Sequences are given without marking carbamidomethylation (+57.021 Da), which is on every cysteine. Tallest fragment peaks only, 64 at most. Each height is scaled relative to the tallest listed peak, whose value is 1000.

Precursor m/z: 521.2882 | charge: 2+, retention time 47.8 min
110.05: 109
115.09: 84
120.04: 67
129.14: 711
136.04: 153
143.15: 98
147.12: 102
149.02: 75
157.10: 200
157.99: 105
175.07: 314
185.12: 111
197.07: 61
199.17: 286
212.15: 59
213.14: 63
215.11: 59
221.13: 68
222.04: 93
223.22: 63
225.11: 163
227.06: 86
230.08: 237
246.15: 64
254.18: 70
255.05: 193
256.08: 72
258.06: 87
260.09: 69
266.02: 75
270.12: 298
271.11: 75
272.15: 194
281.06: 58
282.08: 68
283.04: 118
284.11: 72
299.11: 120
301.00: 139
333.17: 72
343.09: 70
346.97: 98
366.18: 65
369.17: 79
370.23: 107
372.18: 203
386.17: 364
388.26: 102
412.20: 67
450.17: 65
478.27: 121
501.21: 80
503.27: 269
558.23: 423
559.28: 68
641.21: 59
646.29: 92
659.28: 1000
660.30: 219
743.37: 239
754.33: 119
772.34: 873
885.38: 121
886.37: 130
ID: GVILTGDNPR (confidence 0.99)
Chemical formula: C44H76N14O15
Calculated mass: 1040.5615 Da
Protein match: Zinc/cadmium/lead-transporting P-type ATPase (zntA, P37617)
Location: 579-588
Stretches of unproven order: G1-V2
Identified fragments:
110.05: 109 = ?
115.09: 84 = ?
120.04: 67 = ?
129.14: 711 = a2
136.04: 153 = ?
143.15: 98 = ?
147.12: 102 = ?
149.02: 75 = ?
157.10: 200 = b2
157.99: 105 = ?
175.07: 314 = y1
185.12: 111 = ?
197.07: 61 = ?
199.17: 286 = ?
212.15: 59 = ?
213.14: 63 = ?
215.11: 59 = ?
221.13: 68 = ?
222.04: 93 = ?
223.22: 63 = ?
225.11: 163 = ?
227.06: 86 = ?
230.08: 237 = ?
246.15: 64 = ?
254.18: 70 = y2-H2O
255.05: 193 = ?
256.08: 72 = ?
258.06: 87 = ?
260.09: 69 = ?
266.02: 75 = ?
270.12: 298 = b3
271.11: 75 = ?
272.15: 194 = y2
281.06: 58 = ?
282.08: 68 = ?
283.04: 118 = ?
284.11: 72 = ?
299.11: 120 = ?
301.00: 139 = ?
333.17: 72 = ?
343.09: 70 = ?
346.97: 98 = ?
366.18: 65 = b4-NH3
369.17: 79 = y3-NH3
370.23: 107 = ?
372.18: 203 = ?
386.17: 364 = y3
388.26: 102 = ?
412.20: 67 = ?
450.17: 65 = ?
478.27: 121 = ?
501.21: 80 = y4
503.27: 269 = ?
558.23: 423 = y5
559.28: 68 = y5 isotope
641.21: 59 = y6-H2O
646.29: 92 = ?
659.28: 1000 = y6
660.30: 219 = y6 isotope
743.37: 239 = ?
754.33: 119 = y7-H2O
772.34: 873 = y7
885.38: 121 = y8
886.37: 130 = ?

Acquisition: Origin (species): Escherichia coli. Digestion enzyme: trypsin. What were the spectra measured on? Orbitrap Fusion Lumos. Fragment m/z values are accurate only to about 0.5.